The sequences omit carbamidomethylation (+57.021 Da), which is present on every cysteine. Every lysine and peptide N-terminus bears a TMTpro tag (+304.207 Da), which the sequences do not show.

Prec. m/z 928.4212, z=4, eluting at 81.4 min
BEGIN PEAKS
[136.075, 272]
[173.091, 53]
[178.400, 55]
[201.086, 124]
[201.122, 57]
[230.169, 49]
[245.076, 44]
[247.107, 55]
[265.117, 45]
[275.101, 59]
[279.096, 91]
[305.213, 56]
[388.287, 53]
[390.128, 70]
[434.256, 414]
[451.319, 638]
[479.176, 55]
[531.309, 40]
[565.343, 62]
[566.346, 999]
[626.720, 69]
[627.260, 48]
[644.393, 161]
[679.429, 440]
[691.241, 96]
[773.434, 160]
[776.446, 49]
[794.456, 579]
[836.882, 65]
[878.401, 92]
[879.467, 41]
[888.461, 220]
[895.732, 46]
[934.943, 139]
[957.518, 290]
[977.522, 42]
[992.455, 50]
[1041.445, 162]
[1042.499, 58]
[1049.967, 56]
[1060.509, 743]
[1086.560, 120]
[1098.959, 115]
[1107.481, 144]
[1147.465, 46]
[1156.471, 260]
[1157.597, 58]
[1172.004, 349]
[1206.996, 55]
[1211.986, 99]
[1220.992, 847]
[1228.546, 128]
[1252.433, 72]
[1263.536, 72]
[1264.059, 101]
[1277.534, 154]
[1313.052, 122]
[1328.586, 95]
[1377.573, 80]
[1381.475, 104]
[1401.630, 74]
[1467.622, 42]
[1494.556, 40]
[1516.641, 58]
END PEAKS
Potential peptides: {"EPLEDGDPEDDRT(+79.97)LDDDELAEYDLDK": "very high"}
Mods: phosphorylation on T13
Theoretical neutral mass: 3709.6541 Da
Share of listed intensity explained: 88%
Backbone bonds with an ion: 19 of 25
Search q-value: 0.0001
Organism: Homo sapiens
Identified fragments: 136.075 (immonium Y), 173.091 (int(AE-CO)), 201.086 (int(AE)), 245.076 (int(ED)), 279.096 (int(YD)), 305.213 (intact tag), 434.256 (b1), 451.319 (y1), 479.176 (int(AEYD)), 531.309 (b2), 566.346 (y2), 627.260 (int(PLEDGD)), 644.393 (b3), 679.429 (y3), 773.434 (b4), 776.446 (y4-H2O), 794.456 (y4), 836.882 (b12++), 878.401 (b13-H3PO4++), 888.461 (b5), 934.943 (b14-H3PO4++), 957.518 (y5), 992.455 (b15-H3PO4++), 1041.445 (b15++), 1042.499 (b7-H2O), 1049.967 (b16-H3PO4++), 1060.509 (b7), 1086.560 (y6), 1098.959 (b16++), 1107.481 (b17-H3PO4++), 1147.465 (b17-H2O++), 1156.471 (b17++), 1157.597 (y7), 1172.004 (b18-H3PO4++), 1211.986 (b18-H2O++), 1220.992 (b18++), 1228.546 (b19-H3PO4++), 1264.059 (b20-H3PO4++), 1277.534 (b19++), 1313.052 (b20++), 1328.586 (b21-H3PO4++), 1377.573 (b21++), 1401.630 (b10), 1467.622 (b23-H3PO4++)

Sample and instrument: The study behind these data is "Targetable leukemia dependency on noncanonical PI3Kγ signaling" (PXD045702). The origin of the sample is Homo sapiens. Sample conditions: extract: phosphopeptide enrichment (Fe-NTA). The enzyme used for digestion was trypsin. Precursors were fragmented using HCD; instrument: Orbitrap Fusion Lumos.